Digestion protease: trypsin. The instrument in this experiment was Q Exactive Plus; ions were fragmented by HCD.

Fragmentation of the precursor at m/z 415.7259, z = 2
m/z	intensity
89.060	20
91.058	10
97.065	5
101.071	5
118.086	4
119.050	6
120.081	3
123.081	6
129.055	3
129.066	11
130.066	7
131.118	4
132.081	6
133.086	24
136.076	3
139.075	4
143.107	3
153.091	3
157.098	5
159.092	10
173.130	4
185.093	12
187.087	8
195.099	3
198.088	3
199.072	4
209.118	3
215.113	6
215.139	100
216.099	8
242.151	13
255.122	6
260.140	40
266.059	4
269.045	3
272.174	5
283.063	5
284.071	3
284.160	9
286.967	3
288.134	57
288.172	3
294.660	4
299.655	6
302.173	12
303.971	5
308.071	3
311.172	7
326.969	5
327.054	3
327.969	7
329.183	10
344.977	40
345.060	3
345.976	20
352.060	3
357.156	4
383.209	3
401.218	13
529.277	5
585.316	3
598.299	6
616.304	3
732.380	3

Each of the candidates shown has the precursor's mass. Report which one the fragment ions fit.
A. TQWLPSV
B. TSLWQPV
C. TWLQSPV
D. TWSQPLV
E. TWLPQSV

Option: C; peptide: TWLQSPV. Matches among the b and y ions: 3 for A, 5 for B, 7 for C, 2 for D and 3 for E.

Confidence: 95%
Fragment ions: 101.071 Q immonium | 118.086 y1 | 157.098 internal SP-CO | 159.092 W immonium | 185.093 internal SP | 198.088 internal QS-H2O | 215.139 y2 | 216.099 internal QS | 242.151 internal LQ | 260.140 a2 | 284.160 y3-H2O | 288.134 b2 | 302.173 y3 | 311.172 internal LQS-H2O | 329.183 internal LQS | 383.209 b3-H2O | 401.218 b3 | 529.277 b4 | 598.299 b5-H2O | 616.304 b5